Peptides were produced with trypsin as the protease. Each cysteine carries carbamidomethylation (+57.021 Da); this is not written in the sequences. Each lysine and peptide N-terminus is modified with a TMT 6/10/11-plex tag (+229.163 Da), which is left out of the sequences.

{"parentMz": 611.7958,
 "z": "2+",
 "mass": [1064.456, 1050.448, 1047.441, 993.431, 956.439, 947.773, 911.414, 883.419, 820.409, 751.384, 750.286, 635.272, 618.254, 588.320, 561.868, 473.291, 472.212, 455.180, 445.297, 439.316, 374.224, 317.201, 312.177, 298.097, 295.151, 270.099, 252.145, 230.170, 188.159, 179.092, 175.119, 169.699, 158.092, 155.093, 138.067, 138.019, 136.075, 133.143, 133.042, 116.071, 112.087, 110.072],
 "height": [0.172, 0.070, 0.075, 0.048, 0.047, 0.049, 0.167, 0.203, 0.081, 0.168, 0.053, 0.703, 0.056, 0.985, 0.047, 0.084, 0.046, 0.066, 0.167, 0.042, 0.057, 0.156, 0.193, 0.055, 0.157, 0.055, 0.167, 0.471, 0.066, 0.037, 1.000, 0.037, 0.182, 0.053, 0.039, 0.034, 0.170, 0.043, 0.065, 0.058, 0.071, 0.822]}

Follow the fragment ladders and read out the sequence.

The neutral mass calculated from the precursor m/z 611.7958 and charge 2+ is 1221.577 Da.

y-ion ladder, read starting at the C-terminus, from H2O plus a proton (19.018):
y1 175.119: +156.101 = R
y2 312.177: +137.058 = H
y3 472.212: +160.035 = C(+57.02)
y4 635.272: +163.060 = Y
Spacing between the final y ion and MH+: 587.31 = a gap of unknown composition

Take a proton (1.007) as the start and read the b series from the N-terminus:
b1 317.201: +316.194 = S with the terminal +229.16
b2 374.224: +57.023 = G
b3 473.291: +99.067 = V
b4 588.320: +115.029 = D
b5 751.384: +163.064 = Y
b6 911.414: +160.030 = C(+57.02)
Whole peptide (MH+, less water) minus the last b ion: 293.16 = perhaps H + R (order unknown)

Peptide: SGVDYCHR | calculated mass: 1221.576 Da.

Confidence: 99%
Peak identities: 110.072 H immonium, 112.087 R-NH3 immonium, 133.042 C(cam) immonium, 136.075 Y immonium, 158.092 y1-NH3, 175.119 y1, 230.170 intact tag, 295.151 y2-NH3, 298.097 internal CH, 312.177 y2, 317.201 b1, 374.224 b2, 445.297 a3, 455.180 y3-NH3, 472.212 y3, 473.291 b3, 588.320 b4, 635.272 y4, 751.384 b5, 883.419 a6, 911.414 b6